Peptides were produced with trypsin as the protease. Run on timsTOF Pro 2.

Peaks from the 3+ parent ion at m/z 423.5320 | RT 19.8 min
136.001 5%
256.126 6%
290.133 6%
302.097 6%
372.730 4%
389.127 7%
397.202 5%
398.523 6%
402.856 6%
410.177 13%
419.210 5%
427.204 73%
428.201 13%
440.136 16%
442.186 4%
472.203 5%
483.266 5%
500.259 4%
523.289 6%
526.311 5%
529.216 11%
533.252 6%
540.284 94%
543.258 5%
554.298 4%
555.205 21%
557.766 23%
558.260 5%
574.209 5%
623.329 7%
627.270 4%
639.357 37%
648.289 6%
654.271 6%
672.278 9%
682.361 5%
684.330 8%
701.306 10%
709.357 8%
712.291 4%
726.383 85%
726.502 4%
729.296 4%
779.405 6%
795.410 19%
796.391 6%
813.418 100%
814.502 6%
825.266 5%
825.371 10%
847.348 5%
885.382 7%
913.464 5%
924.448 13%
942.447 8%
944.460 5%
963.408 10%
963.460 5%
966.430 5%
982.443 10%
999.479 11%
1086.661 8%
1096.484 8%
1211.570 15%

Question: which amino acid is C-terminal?
Arginine, i.e. R.

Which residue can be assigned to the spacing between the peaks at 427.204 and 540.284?
It works out to 113.080, which fits leucine or isoleucine (L/I) (residue mass 113.084).

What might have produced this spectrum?
GPN[Deamidated]GESSVIHDR, 0.98

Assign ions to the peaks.
302.097,int N[Deamidated]GE
389.127,int N[Deamidated]GES
410.177,y3-NH3
427.204,y3
540.284,y4
557.766,y10^2
639.357,y5
701.306,a8
709.357,y6-NH3
712.291,b8-NH3
726.383,y6
729.296,b8
795.410,y7-H2O
796.391,y7-NH3
813.418,y7
825.371,b9-NH3
924.448,y8-H2O
942.447,y8
982.443,y9-NH3
999.479,y9
1096.484,y10-H2O
1211.570,y11

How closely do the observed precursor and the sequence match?
A theoretical m/z of 423.5337 puts the error at -4.0 ppm.

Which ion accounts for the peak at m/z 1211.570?
m/z 1211.570 is due to y11, that is, the last 11 residues (PNGESSVIHDR), charge 1+.